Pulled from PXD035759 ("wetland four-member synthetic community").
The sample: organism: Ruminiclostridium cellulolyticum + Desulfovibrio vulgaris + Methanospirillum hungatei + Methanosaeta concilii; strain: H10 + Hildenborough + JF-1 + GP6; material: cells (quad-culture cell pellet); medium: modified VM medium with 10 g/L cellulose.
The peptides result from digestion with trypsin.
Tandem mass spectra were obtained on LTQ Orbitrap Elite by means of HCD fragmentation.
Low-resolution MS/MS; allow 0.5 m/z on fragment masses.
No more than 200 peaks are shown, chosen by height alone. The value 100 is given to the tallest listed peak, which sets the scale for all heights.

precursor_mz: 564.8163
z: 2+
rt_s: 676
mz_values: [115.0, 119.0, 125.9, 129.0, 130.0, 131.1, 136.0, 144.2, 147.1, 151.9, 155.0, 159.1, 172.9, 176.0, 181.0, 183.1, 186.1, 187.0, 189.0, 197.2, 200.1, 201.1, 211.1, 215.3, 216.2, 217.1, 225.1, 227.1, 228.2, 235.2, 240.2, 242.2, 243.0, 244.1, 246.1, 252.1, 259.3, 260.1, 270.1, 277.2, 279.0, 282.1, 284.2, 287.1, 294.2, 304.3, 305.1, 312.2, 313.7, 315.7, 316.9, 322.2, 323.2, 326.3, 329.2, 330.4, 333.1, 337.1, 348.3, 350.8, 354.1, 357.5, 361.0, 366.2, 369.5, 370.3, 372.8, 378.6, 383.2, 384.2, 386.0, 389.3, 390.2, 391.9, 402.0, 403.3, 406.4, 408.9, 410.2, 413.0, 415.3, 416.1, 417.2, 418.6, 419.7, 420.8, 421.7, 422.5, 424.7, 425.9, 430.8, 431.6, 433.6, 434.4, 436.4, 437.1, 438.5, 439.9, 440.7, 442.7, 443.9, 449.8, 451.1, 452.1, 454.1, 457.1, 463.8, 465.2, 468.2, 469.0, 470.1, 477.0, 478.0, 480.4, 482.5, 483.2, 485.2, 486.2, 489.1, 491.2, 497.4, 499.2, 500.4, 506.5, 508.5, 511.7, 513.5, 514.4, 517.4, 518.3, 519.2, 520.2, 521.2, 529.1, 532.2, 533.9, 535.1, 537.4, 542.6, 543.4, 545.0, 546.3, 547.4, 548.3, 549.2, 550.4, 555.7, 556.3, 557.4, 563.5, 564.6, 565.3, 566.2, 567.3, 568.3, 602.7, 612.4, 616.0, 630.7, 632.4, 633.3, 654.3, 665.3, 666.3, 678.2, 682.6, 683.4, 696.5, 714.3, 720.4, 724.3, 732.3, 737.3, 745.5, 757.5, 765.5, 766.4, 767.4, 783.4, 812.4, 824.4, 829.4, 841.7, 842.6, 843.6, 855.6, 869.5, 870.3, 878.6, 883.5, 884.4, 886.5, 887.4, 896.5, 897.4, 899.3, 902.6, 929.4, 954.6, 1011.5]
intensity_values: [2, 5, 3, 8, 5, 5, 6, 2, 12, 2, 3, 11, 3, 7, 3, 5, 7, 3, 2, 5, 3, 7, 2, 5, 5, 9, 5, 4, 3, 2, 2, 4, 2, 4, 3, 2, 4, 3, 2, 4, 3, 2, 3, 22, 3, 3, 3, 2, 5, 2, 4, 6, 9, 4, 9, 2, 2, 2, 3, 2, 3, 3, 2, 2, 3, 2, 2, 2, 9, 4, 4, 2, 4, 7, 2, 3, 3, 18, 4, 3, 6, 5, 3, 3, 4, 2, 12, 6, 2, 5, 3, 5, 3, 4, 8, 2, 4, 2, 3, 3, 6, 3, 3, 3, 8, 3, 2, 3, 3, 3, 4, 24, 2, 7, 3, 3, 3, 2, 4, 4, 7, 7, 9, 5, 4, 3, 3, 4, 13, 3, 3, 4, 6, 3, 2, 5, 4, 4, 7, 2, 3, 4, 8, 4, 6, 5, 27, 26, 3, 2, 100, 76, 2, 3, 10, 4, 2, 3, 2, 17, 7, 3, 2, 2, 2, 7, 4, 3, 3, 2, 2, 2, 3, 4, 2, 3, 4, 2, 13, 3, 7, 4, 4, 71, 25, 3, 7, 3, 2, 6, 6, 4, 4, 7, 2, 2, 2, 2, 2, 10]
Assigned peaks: 147.1: y1+ +K | 389.3: y3+ +IE | 517.4: y4+ +K | 632.4: y5+ +D | 745.5: y6+ +L | 842.6: y7+ +P | 421.7: y7++ | 159.1: b2+ +TG | 287.1: b3+ +Q | 497.4: b5+ +PL | 612.4: b6+ +D | 129.0: y1-H2O+ | 477.0: y8-H2O++ | 270.1: b3-NH3+ | 366.2: b4-H2O+ | 555.7: p-H2O++ | 518.3: y4+ 13C | 633.3: y5+ 13C | 843.6: y7+ 13C
Proposed sequence: TGQPLDKIEK [confident]
PTMs: none | Molecular formula: C49H85N13O17 | Theoretical neutral mass: 1127.6186 Da | Mass error: -0.5 ppm | Matched intensity: 23% | Bonds covered: 7 of 9 | Protein's organism: Ruminiclostridium cellulolyticum | Neutral mass: 1127.618 Da | Order not shown by the fragments: T1-G2, I8-E9